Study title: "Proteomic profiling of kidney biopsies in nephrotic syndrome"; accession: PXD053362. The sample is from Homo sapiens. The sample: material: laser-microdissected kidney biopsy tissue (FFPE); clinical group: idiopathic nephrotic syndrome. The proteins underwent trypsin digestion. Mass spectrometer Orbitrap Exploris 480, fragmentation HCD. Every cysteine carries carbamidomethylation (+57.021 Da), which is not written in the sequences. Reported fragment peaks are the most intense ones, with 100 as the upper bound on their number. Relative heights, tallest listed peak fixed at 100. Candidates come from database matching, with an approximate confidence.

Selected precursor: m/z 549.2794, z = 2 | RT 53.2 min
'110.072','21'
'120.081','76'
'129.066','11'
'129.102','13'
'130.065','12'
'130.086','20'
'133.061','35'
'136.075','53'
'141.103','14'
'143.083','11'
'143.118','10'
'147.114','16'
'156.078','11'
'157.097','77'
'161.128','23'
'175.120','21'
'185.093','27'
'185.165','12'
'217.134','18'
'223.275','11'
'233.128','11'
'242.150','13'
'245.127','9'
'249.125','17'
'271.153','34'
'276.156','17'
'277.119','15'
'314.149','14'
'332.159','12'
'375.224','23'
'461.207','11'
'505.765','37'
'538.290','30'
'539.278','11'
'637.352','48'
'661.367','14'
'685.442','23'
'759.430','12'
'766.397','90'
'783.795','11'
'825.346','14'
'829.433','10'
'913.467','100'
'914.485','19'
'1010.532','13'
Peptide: no confident match